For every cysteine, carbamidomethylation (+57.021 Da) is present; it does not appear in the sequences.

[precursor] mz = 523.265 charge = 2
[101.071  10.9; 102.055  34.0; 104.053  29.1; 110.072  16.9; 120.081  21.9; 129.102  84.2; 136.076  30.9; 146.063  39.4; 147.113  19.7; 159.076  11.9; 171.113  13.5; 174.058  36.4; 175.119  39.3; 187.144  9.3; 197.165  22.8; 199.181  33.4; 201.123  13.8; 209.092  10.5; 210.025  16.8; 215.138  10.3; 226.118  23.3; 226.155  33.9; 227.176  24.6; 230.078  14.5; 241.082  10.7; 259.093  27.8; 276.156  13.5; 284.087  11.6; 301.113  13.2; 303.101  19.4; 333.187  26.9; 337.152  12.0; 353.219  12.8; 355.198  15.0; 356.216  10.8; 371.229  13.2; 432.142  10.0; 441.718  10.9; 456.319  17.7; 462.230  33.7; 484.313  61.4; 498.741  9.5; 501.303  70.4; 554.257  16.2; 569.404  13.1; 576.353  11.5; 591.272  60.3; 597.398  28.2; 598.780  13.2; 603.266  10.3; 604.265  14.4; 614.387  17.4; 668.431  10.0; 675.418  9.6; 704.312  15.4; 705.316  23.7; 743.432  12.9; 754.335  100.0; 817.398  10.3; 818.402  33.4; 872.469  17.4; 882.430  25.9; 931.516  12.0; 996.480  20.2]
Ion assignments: 147.113 [y1 +K] | 276.156 [y2 +E] | 501.303 [y4 +PK] | 614.387 [y5 +L] | 743.432 [y6 +E] | 872.469 [y7 +E] | 174.058 [b1 +[+42.0106]-M] | 303.101 [b2 +E] | 432.142 [b3 +E] | 129.102 [y1-H2O] | 146.063 [a1] | 102.055 [imm(E)] | 104.053 [imm(M)]
Top hit: [+42.0106]-MEELPKEK
Confidence: 0.99
Other contenders: nothing close
Elemental formula: C45H76N10O16S
Intensity explained: 27%
Bond coverage: 6 of 7
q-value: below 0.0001
Protein: Uncharacterized protein (DPMN_024711, A0A9D4LRV9)
Precursor neutral mass: 1044.515 Da
Order not shown by the fragments: P5-K6

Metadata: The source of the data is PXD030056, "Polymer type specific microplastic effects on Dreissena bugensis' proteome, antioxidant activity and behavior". Biological source: Dreissena rostriformis bugensis. Recorded for this sample: material: digestive gland. enzyme=trypsin. Recorded on Q Exactive HF-X.